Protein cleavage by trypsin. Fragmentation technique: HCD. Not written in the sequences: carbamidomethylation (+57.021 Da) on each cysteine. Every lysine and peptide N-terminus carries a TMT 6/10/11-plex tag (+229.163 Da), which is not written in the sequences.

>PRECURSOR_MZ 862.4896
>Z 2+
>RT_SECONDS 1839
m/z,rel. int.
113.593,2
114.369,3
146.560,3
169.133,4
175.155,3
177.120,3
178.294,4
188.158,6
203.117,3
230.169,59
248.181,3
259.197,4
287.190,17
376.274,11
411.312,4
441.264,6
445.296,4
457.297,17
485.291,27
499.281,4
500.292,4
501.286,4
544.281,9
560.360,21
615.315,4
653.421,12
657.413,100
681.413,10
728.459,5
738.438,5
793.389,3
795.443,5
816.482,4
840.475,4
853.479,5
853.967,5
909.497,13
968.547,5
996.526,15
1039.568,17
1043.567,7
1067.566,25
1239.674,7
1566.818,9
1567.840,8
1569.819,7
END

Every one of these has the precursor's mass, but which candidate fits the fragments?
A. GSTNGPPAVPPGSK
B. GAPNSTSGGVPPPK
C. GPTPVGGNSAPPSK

C, sequence GPTPVGGNSAPPSK. How many b and y ions does each candidate match? 2 for A, 2 for B and 12 for C.

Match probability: 99%
Assigned peaks: 230.169 [tag ion], 259.197 [a1], 287.190 [b1], 376.274 [y1], 445.296 [y2-H2O], 457.297 [a3], 485.291 [b3], 560.360 [y3], 653.421 [a5], 657.413 [y4], 681.413 [b5], 738.438 [b6], 853.479 [parent-H2O²⁺], 853.967 [parent-NH3²⁺], 909.497 [b8], 996.526 [b9], 1039.568 [a10], 1043.567 [y9], 1067.566 [b10], 1239.674 [y11]